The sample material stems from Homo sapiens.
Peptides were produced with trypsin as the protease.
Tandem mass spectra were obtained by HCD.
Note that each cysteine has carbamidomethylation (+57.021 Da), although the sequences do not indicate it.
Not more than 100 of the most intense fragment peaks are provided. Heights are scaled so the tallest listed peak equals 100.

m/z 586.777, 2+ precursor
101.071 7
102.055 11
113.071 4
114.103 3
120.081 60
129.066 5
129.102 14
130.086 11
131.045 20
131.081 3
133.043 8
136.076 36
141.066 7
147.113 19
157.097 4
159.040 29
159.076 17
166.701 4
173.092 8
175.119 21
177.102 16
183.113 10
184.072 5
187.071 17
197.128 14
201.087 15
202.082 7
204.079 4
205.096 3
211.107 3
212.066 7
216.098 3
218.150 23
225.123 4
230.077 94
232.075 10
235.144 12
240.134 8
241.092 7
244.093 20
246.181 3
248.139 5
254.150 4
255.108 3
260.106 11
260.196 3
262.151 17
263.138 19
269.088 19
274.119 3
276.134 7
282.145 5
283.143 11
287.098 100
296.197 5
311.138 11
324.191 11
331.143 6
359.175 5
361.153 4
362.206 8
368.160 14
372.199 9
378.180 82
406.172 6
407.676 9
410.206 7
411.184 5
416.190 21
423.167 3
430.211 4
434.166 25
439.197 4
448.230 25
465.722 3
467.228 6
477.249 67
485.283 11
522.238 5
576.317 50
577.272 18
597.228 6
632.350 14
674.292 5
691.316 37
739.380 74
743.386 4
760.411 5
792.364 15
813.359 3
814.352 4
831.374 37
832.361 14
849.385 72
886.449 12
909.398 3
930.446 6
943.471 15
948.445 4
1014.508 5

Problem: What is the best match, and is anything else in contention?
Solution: {"[Carbamyl]-DAGFYVVCAK": "99%"}

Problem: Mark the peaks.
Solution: 147.113 (y1), 218.150 (y2), 378.180 (y3), 477.249 (y4), 576.317 (y5), 739.380 (y6), 886.449 (y7), 943.471 (y8), 1014.508 (y9), 159.040 (b1), 230.077 (b2), 287.098 (b3), 434.166 (b4), 597.228 (b5), 129.102 (y1-H2O), 130.086 (y1-NH3), 361.153 (y3-NH3), 212.066 (b2-H2O), 269.088 (b3-H2O), 131.045 (a1), 202.082 (a2), 406.172 (a4), 101.071 (int. AG-CO), 129.066 (int. AG), 177.102 (int. GF-CO), 204.079 (int. CA-CO), 205.096 (int. GF), 232.075 (int. CA), 235.144 (int. YV-CO), 260.106 (int. VC), 263.138 (int. YV), 276.134 (int. AGF), 283.143 (int. FY-CO), 311.138 (int. FY), 331.143 (int. VCA), 359.175 (int. VVC), 362.206 (int. YVV), 368.160 (int. GFY), 410.206 (int. FYV), 430.211 (int. VVCA), 439.197 (int. AGFY), 467.228 (int. GFYV), 522.238 (int. YVVC), 120.081 (F immonium), 133.043 (C(cam) immonium), 136.076 (Y immonium)

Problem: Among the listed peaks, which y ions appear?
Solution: y1, y2, y3, y4, y5, y6, y7, y8 and y9.

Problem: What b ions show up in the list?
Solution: b1, b2, b3, b4 and b5.

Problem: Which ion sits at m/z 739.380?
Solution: The ion observed at m/z 739.380 is y6. It represents the last 6 residues (YVVCAK), charge 1+.

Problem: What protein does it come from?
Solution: Titin (TTN, Q8WZ42), residues 32022 to 32031.